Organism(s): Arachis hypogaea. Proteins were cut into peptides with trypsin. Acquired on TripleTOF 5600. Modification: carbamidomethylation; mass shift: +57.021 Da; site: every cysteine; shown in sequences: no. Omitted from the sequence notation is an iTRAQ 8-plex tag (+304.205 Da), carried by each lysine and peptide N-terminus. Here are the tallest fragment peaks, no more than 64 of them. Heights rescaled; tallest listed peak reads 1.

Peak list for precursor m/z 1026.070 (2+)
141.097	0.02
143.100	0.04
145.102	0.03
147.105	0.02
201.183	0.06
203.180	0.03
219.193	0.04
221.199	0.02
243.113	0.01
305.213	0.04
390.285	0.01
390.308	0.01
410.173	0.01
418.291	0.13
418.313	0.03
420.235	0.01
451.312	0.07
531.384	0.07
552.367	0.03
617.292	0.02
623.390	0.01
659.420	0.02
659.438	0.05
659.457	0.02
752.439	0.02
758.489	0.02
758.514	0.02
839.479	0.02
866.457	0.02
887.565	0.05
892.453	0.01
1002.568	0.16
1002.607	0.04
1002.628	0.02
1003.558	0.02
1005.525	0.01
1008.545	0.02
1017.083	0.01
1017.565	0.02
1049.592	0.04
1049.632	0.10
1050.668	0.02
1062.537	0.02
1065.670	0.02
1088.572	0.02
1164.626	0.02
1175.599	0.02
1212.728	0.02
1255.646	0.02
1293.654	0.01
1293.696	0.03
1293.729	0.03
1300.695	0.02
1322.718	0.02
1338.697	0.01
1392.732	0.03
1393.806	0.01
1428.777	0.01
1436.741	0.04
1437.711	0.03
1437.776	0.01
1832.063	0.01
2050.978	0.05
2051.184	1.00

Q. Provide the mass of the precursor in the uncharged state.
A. 2050.125 Da; that is (m/z − 1.00728) times 2.

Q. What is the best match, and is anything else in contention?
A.
#1 LLQVEDPLSEATK	0.99

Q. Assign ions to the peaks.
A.
cleaved tag	305.213
a1	390.308
b1	418.291
y1	451.312
b2	531.384
y2	552.367
b3	659.438
y4	752.439
b4	758.514
y5	839.479
b5	887.565
b6	1002.568
parent-H2O^2	1017.083
parent-NH3^2	1017.565
y7	1049.632
y8	1164.626
b8	1212.728
y9	1293.696
y10	1392.732
b10	1428.777
parent	2051.184

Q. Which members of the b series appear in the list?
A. b1, b2, b3, b4, b5, b6, b8 and b10.

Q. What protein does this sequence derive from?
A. N-alpha-acetyltransferase (Ahy_B09g094773, A0A444XCT0), residues 646 to 658 (not unique: other genes encoding it, 1).